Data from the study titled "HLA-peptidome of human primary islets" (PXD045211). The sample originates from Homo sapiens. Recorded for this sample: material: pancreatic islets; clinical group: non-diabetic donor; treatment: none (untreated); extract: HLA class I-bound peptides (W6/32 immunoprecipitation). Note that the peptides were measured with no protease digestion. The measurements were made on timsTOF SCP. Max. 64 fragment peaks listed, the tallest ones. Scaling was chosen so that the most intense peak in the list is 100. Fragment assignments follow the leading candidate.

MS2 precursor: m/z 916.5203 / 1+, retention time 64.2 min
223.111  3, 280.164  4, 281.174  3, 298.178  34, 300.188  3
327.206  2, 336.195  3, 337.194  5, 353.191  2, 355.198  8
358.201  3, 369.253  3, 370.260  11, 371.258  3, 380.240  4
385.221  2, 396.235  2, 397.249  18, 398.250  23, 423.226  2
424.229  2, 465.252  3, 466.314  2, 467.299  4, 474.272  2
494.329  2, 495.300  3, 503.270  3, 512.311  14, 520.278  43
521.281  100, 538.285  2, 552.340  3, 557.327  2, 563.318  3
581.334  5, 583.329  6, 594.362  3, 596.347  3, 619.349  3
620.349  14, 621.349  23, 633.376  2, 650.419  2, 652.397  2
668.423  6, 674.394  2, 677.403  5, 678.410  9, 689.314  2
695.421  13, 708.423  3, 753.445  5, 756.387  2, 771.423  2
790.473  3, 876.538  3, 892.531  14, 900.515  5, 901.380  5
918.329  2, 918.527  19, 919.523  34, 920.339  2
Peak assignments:
mz,ion
223.111,y2
336.195,y3
423.226,y4
520.278,y5
619.349,y6
298.178,b3
397.249,b4
581.334,b6
563.318,b6-H2O
369.253,a4
355.198,PSLG internal
Ranking:
#1 SPIVPSLGF (confidence 0.99)
Modified residues: none
Elemental formula: C44H69N9O12
Monoisotopic mass: 915.5066 Da
Precursor mass error: +7.0 ppm
Share of listed intensity explained: 24%
Cleavages seen: 5 of 8
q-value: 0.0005
From protein: Pancreatic lipase-related protein 2 (PNLIPRP2, P54317)
Organism: Homo sapiens
Precursor neutral mass: 915.513 Da
Order not fixed by the main ion series: S1-I3, G8-F9